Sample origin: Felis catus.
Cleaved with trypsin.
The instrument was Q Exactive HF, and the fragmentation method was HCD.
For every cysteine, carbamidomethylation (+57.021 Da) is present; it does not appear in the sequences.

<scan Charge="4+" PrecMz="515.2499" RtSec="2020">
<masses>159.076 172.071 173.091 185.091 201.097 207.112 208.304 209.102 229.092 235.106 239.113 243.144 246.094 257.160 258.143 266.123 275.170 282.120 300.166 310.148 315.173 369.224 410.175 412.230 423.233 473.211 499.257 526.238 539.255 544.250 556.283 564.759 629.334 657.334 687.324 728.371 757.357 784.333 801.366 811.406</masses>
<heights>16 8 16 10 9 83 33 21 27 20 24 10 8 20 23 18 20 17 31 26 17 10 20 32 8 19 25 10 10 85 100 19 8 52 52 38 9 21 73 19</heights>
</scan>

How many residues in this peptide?
It has 21 residues.

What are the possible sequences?
1. SFTHAIATTGGGGVNMGSHQK [99%]

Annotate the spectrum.
y5 556.283 | b5 544.250 | a2 207.112 | y7 801.366 | y6 687.324 | b6 657.334 | b7 728.371 | y3 412.230 | GGGG internal 229.092 | THA internal 310.148 | y4 499.257 | TH internal 239.113 | y2-17 258.143 | HA internal 209.102 | y7-17 784.333 | y2 275.170 | y2-18 257.160 | GSHQ internal 410.175 | b2 235.106 | b4 473.211 | b8-18 811.406 | y12(2+) 564.759 | HQ internal 266.123 | GSH internal 282.120 | AT internal 173.091 | TG internal 159.076 | b5-18 526.238 | y5-17 539.255 | THAI internal 423.233 | GGG internal 172.071

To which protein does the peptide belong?
Class II aldolase/adducin N-terminal domain-containing protein (ADD3, A0ABI7W459), residues 343 to 363.